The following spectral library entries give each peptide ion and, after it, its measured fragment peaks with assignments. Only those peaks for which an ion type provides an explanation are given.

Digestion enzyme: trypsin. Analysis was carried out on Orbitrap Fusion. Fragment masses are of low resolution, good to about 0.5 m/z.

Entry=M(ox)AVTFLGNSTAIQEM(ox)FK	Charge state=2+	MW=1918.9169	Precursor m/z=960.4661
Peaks
570.46 <19> "y4",
661.48 <10> "b6-H2O",
679.52 <19> "b6",
680.43 <9> "b6 M+1",
681.46 <9> "y5-NH3",
698.50 <54> "y5",
699.50 <11> "y5 M+1",
811.58 <24> "y6",
882.64 <21> "y7",
919.59 <12> "b9-H2O",
920.58 <13> "b9-NH3",
937.57 <11> "b9",
951.62 <9> "p-H2O²⁺",
983.63 <23> "y8",
1070.71 <23> "y9",
1071.71 <11> "y9 M+1",
1091.72 <8> "b11-H2O",
1184.78 <22> "y10",
1185.74 <11> "y10 M+1",
1204.79 <11> "b12-H2O",
1205.78 <16> "b12-NH3",
1222.84 <25> "b12",
1224.76 <16> "y11-NH3",
1241.78 <100> "y11",
1242.78 <47> "y11 M+1",
1350.88 <13> "b13",
1354.85 <36> "y12",
1355.87 <19> "y12 M+1",
1479.91 <8> "b14",
1501.95 <17> "y13",
1603.04 <29> "y14",
1604.00 <17> "y14 M+1"
Probability: 99%